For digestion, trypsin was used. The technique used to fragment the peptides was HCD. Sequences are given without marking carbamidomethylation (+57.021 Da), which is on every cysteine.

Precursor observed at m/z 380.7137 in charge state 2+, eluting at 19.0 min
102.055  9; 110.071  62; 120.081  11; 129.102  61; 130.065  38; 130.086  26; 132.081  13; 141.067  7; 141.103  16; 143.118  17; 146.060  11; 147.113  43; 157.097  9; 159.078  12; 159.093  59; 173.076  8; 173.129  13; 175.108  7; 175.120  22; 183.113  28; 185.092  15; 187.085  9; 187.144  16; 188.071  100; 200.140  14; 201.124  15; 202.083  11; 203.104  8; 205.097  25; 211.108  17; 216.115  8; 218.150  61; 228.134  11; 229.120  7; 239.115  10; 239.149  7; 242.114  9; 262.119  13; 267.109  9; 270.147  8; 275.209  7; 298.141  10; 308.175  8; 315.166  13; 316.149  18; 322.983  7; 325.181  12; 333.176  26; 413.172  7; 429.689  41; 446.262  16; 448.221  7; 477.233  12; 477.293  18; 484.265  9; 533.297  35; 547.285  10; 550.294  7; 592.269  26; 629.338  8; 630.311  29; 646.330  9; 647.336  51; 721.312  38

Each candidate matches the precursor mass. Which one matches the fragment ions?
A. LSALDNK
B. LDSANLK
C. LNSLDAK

C
Series b and y, matched ions: 3 for A, 4 for B and 8 for C.

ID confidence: secure
Fragment matches: y1-18 at 129.10 | y1-17 at 130.09 | y1 at 147.11 | a2 at 200.14 | y2-17 at 201.12 | b2-17 at 211.11 | y2 at 218.15 | b2 at 228.13 | b3-17 at 298.14 | b3 at 315.17 | y3-17 at 316.15 | y3 at 333.18 | y4 at 446.26 | y5 at 533.30 | y6-17 at 630.31 | y6 at 647.34